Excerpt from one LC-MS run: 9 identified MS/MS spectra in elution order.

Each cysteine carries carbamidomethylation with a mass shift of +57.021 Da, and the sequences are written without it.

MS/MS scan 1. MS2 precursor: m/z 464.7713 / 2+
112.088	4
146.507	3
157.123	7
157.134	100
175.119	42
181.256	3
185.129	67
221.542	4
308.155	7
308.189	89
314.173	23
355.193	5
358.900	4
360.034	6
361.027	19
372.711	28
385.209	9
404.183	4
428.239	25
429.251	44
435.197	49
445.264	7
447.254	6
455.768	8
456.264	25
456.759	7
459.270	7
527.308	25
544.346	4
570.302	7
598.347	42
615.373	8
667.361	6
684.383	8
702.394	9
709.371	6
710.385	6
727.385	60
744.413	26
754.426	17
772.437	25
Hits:
- ALEAVNRR (0.99)
Peaks accounted for:
157.13	a2
308.19	y5^2
185.13	b2
727.39	y6-17
429.25	y7^2
175.12	y1
598.35	y5-17
372.71	y6^2
744.41	y6
527.31	y4-17
428.24	y3-17
314.17	b3
754.43	b7
385.21	b4
615.37	y5
455.77	p-18^2
445.26	y3
112.09	imm. R-17

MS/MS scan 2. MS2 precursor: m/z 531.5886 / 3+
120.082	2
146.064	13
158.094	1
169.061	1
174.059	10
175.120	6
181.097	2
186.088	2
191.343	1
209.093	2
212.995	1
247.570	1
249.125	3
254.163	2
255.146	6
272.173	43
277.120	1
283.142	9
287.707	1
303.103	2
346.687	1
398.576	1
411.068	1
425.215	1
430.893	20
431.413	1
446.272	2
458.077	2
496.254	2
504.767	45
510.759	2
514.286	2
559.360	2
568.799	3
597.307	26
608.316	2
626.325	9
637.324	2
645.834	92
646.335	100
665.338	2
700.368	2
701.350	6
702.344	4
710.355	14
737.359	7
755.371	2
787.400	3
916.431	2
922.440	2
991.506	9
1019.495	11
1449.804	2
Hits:
- [+42.0106]-MEPGQPREPQEPR (0.99)
Peaks accounted for:
646.34	y11^2 isotope
645.83	y11^2
504.77	y8^2
272.17	y2
597.31	y10^2
430.89	y11^3
710.36	y12^2
146.06	a1
174.06	b1
626.33	y5
283.14	int(PGQ)
991.51	y8-17
737.36	y6-18
701.35	y12-18^2
175.12	y1
255.15	y2-17
568.80	y9^2
637.32	y11-17^2
254.16	y2-18
496.25	y8-17^2
303.10	b2
665.34	int(PGQPRE)
608.32	y5-18
755.37	y6
186.09	int(GQ)
158.09	y1-17

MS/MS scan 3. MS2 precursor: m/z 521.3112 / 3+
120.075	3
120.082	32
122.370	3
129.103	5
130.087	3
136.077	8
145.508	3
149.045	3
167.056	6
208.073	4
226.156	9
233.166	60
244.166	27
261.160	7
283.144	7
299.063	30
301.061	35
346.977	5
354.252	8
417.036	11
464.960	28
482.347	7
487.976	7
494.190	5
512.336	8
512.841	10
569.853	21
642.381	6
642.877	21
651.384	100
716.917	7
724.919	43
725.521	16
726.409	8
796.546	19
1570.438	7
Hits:
- IFYDNLAPKKKPK (0.99)
Peaks accounted for:
651.38	y11^2
233.17	a2
724.92	y12^2
120.08	imm. F
244.17	y2
642.88	y11-17^2
569.85	y10^2
796.55	y7
226.16	y2-18
354.25	y3-18
136.08	imm. Y
512.34	y9^2
482.35	y4-18
261.16	b2
642.38	y11-18^2
129.10	y1-18
130.09	y1-17

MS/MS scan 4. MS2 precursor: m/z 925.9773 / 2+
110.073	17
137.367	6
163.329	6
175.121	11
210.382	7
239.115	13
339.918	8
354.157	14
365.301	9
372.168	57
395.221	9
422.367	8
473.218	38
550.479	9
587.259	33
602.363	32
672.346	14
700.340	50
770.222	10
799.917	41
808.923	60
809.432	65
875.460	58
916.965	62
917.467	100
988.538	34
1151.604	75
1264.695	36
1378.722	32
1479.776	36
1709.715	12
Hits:
- AYHTNLYLSADAEKVR (0.99)
Peaks accounted for:
917.47	p-17^2
1151.60	y10
809.43	y14^2 isotope
916.97	p-18^2
808.92	y14^2
875.46	y8
372.17	b3
700.34	b6
799.92	y14-18^2
473.22	b4
1264.70	y11
1479.78	y13
988.54	y9
587.26	b5
1378.72	y12
602.36	y5
110.07	imm. H
354.16	b3-18
672.35	a6
239.12	int(HT)
175.12	y1

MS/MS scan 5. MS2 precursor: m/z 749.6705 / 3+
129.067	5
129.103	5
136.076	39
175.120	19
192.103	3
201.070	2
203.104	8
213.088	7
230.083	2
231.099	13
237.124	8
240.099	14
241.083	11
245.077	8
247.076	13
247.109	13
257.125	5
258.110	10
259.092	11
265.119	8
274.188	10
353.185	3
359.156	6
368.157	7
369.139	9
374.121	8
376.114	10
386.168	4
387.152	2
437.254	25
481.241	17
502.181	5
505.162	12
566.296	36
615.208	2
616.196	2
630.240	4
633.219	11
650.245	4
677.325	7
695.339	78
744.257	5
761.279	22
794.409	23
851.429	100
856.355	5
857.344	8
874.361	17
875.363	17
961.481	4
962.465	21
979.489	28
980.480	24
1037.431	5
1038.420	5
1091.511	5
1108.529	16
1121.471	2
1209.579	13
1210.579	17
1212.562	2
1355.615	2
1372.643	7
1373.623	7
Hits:
- MDEEQQIYTEQGVEEYVR with an M+1 precursor (0.90)
Peaks accounted for:
851.43	y7
695.34	y5
136.08	imm. Y
566.30	y4
979.49	y8
437.25	y3
794.41	y6
761.28	b6
962.47	y8-17
175.12	y1
1210.58	y10 isotope
875.36	b7 isotope
481.24	y8-18^2
874.36	b7
1108.53	y9
240.10	int(EQ-18)
247.08	b2
231.10	int(TE)
1209.58	y10
247.11	int(YT-18)
505.16	b4
259.09	int(EE)
241.08	int(EE-18)
633.22	b5
258.11	int(EQ)
274.19	y2
376.11	b3
369.14	int(EEQ-18)
245.08	int(DE)
203.10	int(TE-28)
857.34	b7-17
374.12	int(DEE)
265.12	int(YT)
237.12	int(YT-28)
1372.64	y11
677.33	y5-18
213.09	int(TE-18)
368.16	int(EQQ-18)
359.16	int(TEQ)
1037.43	b8
502.18	int(DEEQ)
257.13	int(QQ)
744.26	b6-17
856.36	b7-18
1091.51	y9-17
386.17	int(EQQ)
961.48	y8-18
616.20	b5-17
1355.62	y11-17
615.21	b5-18
387.15	int(EEQ)

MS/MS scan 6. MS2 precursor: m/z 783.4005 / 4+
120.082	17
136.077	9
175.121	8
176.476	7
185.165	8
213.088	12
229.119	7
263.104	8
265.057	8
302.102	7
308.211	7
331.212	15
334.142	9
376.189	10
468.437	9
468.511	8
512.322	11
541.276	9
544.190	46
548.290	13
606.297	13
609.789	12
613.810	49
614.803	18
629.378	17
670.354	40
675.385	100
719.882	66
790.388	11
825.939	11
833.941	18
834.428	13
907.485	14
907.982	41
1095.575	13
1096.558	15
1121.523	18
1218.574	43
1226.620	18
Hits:
- LRELYPDSEDVFDIVLMTNNHAQVGVR (0.90)
Peaks accounted for:
675.39	b5
719.88	y13^2
613.81	y11^2
544.19	int(PDSED)
1218.57	b10
670.35	y12^2
833.94	y15^2
1226.62	y11
629.38	y6
120.08	imm. F
331.21	y3
907.49	y16^2
548.29	y10^2
1095.58	y10
213.09	int(PD)
609.79	b10^2
512.32	b4
376.19	int(FDI)
136.08	imm. Y
263.10	int(FD)
175.12	y1
229.12	int(DI)

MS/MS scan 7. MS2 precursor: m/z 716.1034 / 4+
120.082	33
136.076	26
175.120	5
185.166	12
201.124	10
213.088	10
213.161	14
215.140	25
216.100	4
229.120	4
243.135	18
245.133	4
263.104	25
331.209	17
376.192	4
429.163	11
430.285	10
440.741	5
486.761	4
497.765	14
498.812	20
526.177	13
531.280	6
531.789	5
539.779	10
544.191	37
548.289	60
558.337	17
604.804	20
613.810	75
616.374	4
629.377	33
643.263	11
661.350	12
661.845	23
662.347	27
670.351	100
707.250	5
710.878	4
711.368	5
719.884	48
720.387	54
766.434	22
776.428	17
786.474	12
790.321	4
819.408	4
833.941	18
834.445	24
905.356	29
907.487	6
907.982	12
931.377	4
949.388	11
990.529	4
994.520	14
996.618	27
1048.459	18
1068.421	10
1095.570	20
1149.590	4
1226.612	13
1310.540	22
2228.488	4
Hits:
- ELYPDSEDVFDIVLMTNNHAQVGVR (0.99)
Peaks accounted for:
670.35	y12^2
613.81	y11^2
548.29	y10^2
720.39	y13^2 isotope
719.88	y13^2
544.19	int(PDSED)
120.08	imm. F
629.38	y6
662.35	y12-17^2 isotope
136.08	imm. Y
263.10	int(FD)
215.14	a2
834.45	y15^2 isotope
661.85	y12-17^2
1310.54	b11
766.43	y7
1095.57	y10
604.80	y11-18^2
1048.46	b9
243.14	b2
833.94	y15^2
558.34	y5
331.21	y3
776.43	y14^2
497.77	y9^2
994.52	y9
213.16	int(IV)
1226.61	y11
661.35	y12-18^2
185.17	int(IV-28)
949.39	b8
429.16	int(PDSE)
643.26	int(PDSEDV)
213.09	int(PD)
539.78	y10-17^2
430.29	y4
201.12	int(DI-28)
175.12	y1
440.74	y8^2
711.37	y13-17^2
245.13	int(LM)
710.88	y13-18^2
819.41	y22^3
216.10	int(TN)
931.38	b8-18
229.12	int(DI)

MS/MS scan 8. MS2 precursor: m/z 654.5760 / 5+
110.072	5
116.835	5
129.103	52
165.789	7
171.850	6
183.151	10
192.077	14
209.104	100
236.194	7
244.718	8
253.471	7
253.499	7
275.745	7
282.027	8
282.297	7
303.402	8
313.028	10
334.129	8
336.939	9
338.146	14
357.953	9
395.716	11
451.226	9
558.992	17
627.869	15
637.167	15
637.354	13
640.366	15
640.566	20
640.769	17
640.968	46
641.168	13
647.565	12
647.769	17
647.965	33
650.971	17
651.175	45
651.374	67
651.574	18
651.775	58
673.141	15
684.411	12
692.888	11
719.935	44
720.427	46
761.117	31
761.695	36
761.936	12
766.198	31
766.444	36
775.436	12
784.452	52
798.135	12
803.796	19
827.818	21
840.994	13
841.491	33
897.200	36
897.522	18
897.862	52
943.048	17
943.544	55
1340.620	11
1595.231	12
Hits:
- AHENKPLAQGPLKGFLEALGRLQKKFYSK (0.90)
Peaks accounted for:
209.10	b2
651.37	p-17^5 isotope
651.78	p-17^5 3rd isotope
129.10	y1-18
784.45	y13^2
640.97	y28^5 3rd isotope
651.18	p-17^5
719.94	y12^2
897.20	y24^3
640.57	y28^5 isotope
651.57	p-17^5 2nd isotope
640.77	y28^5 2nd isotope
943.05	y16^2
650.97	p-18^5
627.87	y10^2
640.37	y28^5
338.15	b3
840.99	y14^2
775.44	y13-18^2
684.41	y11^2
692.89	b13^2
395.72	b7^2
110.07	imm. H

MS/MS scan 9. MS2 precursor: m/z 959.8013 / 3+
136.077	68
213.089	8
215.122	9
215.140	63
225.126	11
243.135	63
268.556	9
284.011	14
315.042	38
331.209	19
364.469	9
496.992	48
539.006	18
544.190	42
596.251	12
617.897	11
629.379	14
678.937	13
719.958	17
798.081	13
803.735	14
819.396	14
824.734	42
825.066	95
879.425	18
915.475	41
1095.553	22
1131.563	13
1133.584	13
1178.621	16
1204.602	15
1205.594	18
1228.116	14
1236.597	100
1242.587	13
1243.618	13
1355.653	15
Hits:
- ELYPDSEDVFDIVLM[+15.9949]TNNHAQVGVR (0.90)
Peaks accounted for:
1236.60	y22^2
825.07	y22^3 isotope
136.08	imm. Y
215.14	a2
243.14	b2
824.73	y22^3
544.19	int(PDSED)
915.48	y16^2
1095.55	y10
331.21	y3
1204.60	y22-64^2
629.38	y6
1242.59	y11
225.13	b2-18
213.09	int(PD)

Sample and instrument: Derived from Homo sapiens. Proteins were proteolysed with trypsin. Fragmentation mode: HCD.